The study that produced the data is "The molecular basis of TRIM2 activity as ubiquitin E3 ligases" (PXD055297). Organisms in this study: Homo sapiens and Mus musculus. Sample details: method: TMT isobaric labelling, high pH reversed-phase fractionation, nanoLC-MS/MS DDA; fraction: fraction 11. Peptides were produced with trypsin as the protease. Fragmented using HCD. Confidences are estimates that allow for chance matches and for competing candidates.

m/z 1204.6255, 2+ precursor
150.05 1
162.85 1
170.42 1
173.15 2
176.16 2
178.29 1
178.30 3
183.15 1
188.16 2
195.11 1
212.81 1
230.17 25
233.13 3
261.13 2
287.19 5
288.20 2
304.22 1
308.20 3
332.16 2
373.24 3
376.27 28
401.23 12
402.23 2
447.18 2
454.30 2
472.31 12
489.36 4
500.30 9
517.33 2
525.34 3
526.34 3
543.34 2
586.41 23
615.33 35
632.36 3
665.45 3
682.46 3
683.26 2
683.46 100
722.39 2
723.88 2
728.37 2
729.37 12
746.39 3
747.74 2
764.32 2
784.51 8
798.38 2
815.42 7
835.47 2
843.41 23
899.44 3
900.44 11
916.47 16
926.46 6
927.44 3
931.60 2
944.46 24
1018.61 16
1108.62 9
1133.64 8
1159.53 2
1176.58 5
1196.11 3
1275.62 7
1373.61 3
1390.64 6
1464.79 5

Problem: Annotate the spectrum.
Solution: 195.11 -> int(PP), 230.17 -> whole tag, 233.13 -> int(PY-28), 261.13 -> int(PY), 287.19 -> b1, 308.20 -> int(PPI), 332.16 -> int(PYA), 373.24 -> a2, 376.27 -> y1, 401.23 -> b2, 447.18 -> int(PYAN(deam)), 472.31 -> a3, 489.36 -> y2, 500.30 -> b3, 586.41 -> y3, 615.33 -> b4, 665.45 -> y4-18, 683.46 -> y4, 729.37 -> b5, 784.51 -> y5, 815.42 -> a6, 843.41 -> b6, 916.47 -> a7, 926.46 -> b7-18, 927.44 -> b7-17, 944.46 -> b7, 1018.61 -> y7, 1133.64 -> y8, 1196.11 -> p-17^2, 1275.62 -> b10, 1373.61 -> b11-17, 1390.64 -> b11, 1464.79 -> y11

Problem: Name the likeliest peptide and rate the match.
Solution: (tmt)-GNVDNNTPYAN(deam)SFTPPIK(tmt)
Reliability: 0.99

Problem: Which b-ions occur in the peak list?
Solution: b1, b2, b3, b4, b5, b6, b7, b10 and b11.

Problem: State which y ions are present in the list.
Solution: y1, y2, y3, y4, y5, y7, y8 and y11.